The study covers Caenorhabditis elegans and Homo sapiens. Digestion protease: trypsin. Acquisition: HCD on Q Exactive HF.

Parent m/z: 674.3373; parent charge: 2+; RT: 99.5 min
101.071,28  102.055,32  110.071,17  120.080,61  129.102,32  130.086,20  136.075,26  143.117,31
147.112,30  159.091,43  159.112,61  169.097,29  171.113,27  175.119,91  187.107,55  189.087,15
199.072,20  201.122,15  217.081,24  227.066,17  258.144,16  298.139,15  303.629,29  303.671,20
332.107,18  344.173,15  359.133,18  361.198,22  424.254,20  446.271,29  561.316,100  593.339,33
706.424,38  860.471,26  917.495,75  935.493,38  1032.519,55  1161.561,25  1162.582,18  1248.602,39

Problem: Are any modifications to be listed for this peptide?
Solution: No, none.

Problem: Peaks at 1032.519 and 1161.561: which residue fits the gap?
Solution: The step is 129.042; glutamate (E) has residue mass 129.043 and matches it.

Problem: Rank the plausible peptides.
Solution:
- VSEDGWISLWR, 0.99

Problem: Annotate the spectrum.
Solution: 175.119 = y1 +R; 361.198 = y2 +W; 561.316 = y4 +SL; 860.471 = y6 +WI; 917.495 = y7 +G; 1032.519 = y8 +D; 1161.561 = y9 +E; 1248.602 = y10 +S; 187.107 = b2 +VS; 344.173 = y2-NH3; 169.097 = b2-H2O; 298.139 = b3-H2O; 159.112 = a2; 189.087 = internal SE-CO; 199.072 = internal SE-H2O; 201.122 = internal IS; 217.081 = internal SE; 332.107 = internal SED; 359.133 = internal DGW; 102.055 = immonium E; 159.091 = immonium W
Probably mixed in: LGLQNDLFSLAR/2 at m/z 673.87, with 171.113 = b2; 446.271 = y4; 593.339 = y5; 706.424 = y6; 935.493 = y8